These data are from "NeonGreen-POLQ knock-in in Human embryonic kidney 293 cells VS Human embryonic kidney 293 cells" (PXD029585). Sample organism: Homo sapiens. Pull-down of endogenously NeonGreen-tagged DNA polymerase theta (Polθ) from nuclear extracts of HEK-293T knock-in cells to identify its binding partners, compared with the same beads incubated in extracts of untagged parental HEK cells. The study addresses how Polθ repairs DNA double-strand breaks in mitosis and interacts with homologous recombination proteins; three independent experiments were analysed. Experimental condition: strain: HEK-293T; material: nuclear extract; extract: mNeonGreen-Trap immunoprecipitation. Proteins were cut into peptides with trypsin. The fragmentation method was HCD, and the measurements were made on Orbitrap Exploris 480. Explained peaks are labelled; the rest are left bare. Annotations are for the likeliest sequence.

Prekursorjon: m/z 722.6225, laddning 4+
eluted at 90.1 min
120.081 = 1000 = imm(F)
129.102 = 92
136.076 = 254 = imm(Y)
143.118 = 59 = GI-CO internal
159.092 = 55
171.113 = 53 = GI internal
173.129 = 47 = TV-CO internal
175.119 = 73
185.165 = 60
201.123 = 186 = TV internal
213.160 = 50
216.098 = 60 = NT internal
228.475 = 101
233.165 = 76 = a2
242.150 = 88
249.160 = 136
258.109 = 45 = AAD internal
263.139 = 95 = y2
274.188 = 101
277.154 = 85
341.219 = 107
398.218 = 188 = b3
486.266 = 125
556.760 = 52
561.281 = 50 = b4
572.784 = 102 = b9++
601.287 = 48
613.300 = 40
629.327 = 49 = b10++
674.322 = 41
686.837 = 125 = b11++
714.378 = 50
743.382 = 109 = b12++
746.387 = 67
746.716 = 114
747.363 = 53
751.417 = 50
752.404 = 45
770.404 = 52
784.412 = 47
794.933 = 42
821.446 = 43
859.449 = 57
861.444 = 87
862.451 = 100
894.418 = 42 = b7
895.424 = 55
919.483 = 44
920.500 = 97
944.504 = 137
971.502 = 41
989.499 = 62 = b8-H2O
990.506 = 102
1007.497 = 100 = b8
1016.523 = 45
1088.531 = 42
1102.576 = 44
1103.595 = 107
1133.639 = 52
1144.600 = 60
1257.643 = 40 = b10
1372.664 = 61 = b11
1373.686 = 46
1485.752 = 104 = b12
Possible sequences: {"FLHYFEGIHLDIPKETVNTLAADFP": "90%"}
Modified residues: none
Calculated monoisotopic mass: 2886.4592 Da
Intensity explained: 50%
Bond coverage: 9 of 24
From protein: ATPase family AAA domain-containing protein 5 (ATAD5, Q96QE3)
Residues: 1820-1844
Taxon: Homo sapiens
Observed mass: 2886.461 Da